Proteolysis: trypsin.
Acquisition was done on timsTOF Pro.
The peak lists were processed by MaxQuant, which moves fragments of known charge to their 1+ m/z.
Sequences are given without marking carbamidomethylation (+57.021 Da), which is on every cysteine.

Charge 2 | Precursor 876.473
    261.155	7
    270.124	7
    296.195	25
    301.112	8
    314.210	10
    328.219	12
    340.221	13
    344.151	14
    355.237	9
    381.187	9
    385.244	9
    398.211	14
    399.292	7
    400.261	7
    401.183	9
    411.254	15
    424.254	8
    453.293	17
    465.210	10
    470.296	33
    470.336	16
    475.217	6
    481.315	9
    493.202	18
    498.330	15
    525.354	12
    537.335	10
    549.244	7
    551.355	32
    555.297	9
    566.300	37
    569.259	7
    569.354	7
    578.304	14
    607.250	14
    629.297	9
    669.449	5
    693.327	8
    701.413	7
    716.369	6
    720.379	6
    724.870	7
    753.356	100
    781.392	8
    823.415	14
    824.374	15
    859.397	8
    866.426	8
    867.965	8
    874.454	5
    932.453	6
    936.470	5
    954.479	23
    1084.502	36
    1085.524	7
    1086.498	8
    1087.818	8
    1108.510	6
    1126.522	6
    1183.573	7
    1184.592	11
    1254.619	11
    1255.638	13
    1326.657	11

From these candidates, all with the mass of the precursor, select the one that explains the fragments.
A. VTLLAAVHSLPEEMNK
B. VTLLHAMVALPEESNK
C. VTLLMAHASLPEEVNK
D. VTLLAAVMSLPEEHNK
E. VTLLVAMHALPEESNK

Chosen: D (VTLLAAVMSLPEEHNK). Matches among the b and y ions: 6 for A, 2 for B, 2 for C, 9 for D and 2 for E.

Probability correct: 0.99
Peak assignments:
- y2, 261.155
- b3-H2O, 296.195
- b3, 314.210
- y3-NH3, 381.187
- y3, 398.211
- a5, 470.336
- int PEEH, 493.202
- b5, 498.330
- b6-H2O, 551.355
- int PEEHN, 607.250
- y6, 753.356
- y7, 866.426
- precursor-NH3²⁺, 867.965
- y9, 1084.502
- y10, 1183.573
- y11, 1254.619